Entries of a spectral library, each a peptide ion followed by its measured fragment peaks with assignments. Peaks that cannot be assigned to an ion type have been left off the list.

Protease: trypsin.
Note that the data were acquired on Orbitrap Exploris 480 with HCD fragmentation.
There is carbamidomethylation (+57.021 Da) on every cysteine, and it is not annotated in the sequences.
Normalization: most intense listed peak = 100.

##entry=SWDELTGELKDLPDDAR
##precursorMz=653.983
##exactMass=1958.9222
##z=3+
peak_mz | INTENSITY [%] | Ion
102.06 | 11 | imm(E)
159.09 | 16 | imm(W)
175.12 | 17 | y1
246.12 | 100 | a2
246.16 | 45 | y2
274.12 | 53 | b2
358.16 | 11 | int. DEL
361.18 | 13 | y3
573.26 | 32 | y5
665.34 | 17 | y12^2
686.35 | 17 | y6
721.88 | 10 | y13^2
722.38 | 10 | y13^2 iso1
777.39 | 39 | y14-H2O^2
786.40 | 16 | y14^2
800.38 | 9 | b14^2
801.37 | 26 | y7
843.91 | 65 | y15^2
END
Estimated confidence: firm, 99%

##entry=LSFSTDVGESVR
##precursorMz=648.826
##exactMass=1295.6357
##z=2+
peak_mz | INTENSITY [%] | Ion
120.08 | 100 | imm(F)
173.13 | 22 | a2
175.12 | 8 | y1
183.11 | 4 | b2-H2O
201.12 | 30 | b2
207.11 | 21 | int. SF-CO
235.11 | 18 | int. SF
322.14 | 4 | int. SFS
330.18 | 18 | b3-H2O
348.19 | 2 | b3
361.22 | 10 | y3
403.18 | 2 | int. STDV
417.21 | 3 | b4-H2O
422.71 | 3 | y8-H2O^2
435.22 | 3 | b4
451.18 | 4 | int. FSTD
466.23 | 1 | y9-H2O^2
490.26 | 5 | y4
518.26 | 2 | b5-H2O
547.28 | 47 | y5
548.77 | 2 | y10^2
633.29 | 2 | b6-H2O
646.35 | 32 | y6
651.30 | 3 | b6
761.38 | 39 | y7
844.42 | 2 | y8-H2O
862.42 | 46 | y8
931.44 | 4 | y9-H2O
949.46 | 76 | y9
1078.52 | 2 | y10-H2O
1096.53 | 37 | y10
1183.56 | 25 | y11
END
Estimated confidence: firm, 99%

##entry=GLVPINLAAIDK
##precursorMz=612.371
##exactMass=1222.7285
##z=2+
peak_mz | INTENSITY [%] | Ion
129.10 | 8 | y1-H2O
130.09 | 5 | y1-NH3
143.12 | 28 | a2
147.11 | 14 | y1
171.11 | 46 | b2
183.15 | 33 | int. PI-CO
197.13 | 3 | int. VP
201.12 | 7 | int. ID-CO
211.14 | 23 | int. PI
229.12 | 5 | int. ID
262.14 | 8 | y2
270.18 | 15 | b3
325.19 | 8 | int. PIN
438.27 | 5 | int. PINL
446.26 | 9 | y4
477.78 | 49 | y9^2
509.31 | 6 | int. PINLA
517.29 | 11 | y5
527.32 | 4 | y10^2
580.35 | 13 | int. PINLAA
630.38 | 7 | y6
744.42 | 38 | y7
857.52 | 12 | y8
954.56 | 100 | y9
1053.62 | 5 | y10
END
Estimated confidence: firm, 99%

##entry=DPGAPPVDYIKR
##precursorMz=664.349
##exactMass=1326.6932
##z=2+
peak_mz | INTENSITY [%] | Ion
136.08 | 6 | imm(Y)
155.08 | 4 | int. PG
175.12 | 14 | y1
185.09 | 7 | a2
213.09 | 12 | b2
226.12 | 7 | int. PGA
252.10 | 4 | b3-H2O
270.11 | 45 | b3
313.15 | 12 | a4
323.13 | 3 | b4-H2O
341.14 | 33 | b4
438.20 | 3 | b5
445.76 | 5 | y7^2
494.28 | 70 | y8^2
579.36 | 5 | y4
606.84 | 15 | y11^2
749.35 | 5 | b8
890.51 | 18 | y7
912.42 | 7 | b9
987.56 | 100 | y8
1058.61 | 3 | y9
1115.61 | 9 | y10
END
Estimated confidence: good, 90%

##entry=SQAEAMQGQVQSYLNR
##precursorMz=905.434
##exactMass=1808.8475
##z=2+
peak_mz | INTENSITY [%] | Ion
175.12 | 15 | y1
199.07 | 5 | b2-NH3
200.14 | 8 | int. QV-CO
201.09 | 10 | int. AE
216.10 | 60 | b2
228.13 | 5 | int. QV
272.12 | 14 | int. AEA
287.13 | 30 | b3
289.16 | 18 | y2
398.17 | 9 | b4-H2O
399.15 | 6 | b4-NH3
402.25 | 23 | y3
416.18 | 18 | b4
469.20 | 17 | b5-H2O
487.21 | 27 | b5
565.31 | 12 | y4
618.26 | 18 | b6
652.34 | 31 | y5
746.32 | 8 | b7
763.39 | 6 | y6-NH3
780.40 | 44 | y6
879.47 | 33 | y7
931.40 | 9 | b9
1007.53 | 17 | y8
1030.47 | 8 | b10
1047.53 | 8 | y9-NH3
1064.55 | 100 | y9
1175.59 | 16 | y10-NH3
1192.61 | 79 | y10
1323.64 | 47 | y11
1377.66 | 7 | y12-NH3
1394.68 | 42 | y12
1506.73 | 6 | y13-NH3
1523.74 | 15 | y13
1594.77 | 16 | y14
END
Estimated confidence: firm, 99%